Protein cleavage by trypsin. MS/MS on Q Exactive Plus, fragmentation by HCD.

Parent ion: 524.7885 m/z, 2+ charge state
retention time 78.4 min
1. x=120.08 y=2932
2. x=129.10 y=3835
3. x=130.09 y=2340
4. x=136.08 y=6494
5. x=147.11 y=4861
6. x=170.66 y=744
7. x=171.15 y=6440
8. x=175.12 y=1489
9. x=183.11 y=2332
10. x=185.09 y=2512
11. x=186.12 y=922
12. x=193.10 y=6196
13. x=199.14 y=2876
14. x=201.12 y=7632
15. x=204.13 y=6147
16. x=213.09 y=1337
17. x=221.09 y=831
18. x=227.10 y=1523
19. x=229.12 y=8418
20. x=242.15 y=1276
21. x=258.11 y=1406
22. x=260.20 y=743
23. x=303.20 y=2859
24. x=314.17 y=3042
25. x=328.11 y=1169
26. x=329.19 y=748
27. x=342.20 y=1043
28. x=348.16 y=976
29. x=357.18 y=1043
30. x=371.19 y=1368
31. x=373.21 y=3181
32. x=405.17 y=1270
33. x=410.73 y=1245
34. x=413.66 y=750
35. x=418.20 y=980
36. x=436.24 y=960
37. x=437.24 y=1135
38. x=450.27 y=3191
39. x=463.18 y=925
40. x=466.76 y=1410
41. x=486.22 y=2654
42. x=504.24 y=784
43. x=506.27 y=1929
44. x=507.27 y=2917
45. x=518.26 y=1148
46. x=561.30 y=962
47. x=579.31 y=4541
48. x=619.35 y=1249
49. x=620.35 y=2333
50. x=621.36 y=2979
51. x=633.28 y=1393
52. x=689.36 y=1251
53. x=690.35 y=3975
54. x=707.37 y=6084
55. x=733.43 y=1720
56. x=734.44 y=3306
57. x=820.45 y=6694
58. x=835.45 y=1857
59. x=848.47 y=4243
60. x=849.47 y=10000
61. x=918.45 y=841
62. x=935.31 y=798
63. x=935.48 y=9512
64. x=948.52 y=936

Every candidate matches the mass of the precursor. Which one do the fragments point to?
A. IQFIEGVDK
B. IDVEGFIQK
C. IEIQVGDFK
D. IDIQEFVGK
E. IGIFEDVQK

IDIQEFVGK, choice D.

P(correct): 99%
Annotated peaks: 120.08 Imm-F | 129.10 y1-H2O | 130.09 y1-NH3 | 147.11 y1 | 186.12 y2-H2O | 201.12 a2 | 204.13 y2 | 229.12 b2 | 242.15 int(IQ) | 258.11 int(QE) | 303.20 y3 | 342.20 b3 | 357.18 int(DIQ) | 371.19 int(IQE) | 405.17 int(QEF) | 410.73 y7^2 | 450.27 y4 | 486.22 int(DIQE) | 504.24 int(QEFV) | 518.26 int(IQEF) | 561.30 y5-H2O | 579.31 y5 | 689.36 y6-H2O | 690.35 y6-NH3 | 707.37 y6 | 820.45 y7 | 918.45 y8-NH3 | 935.48 y8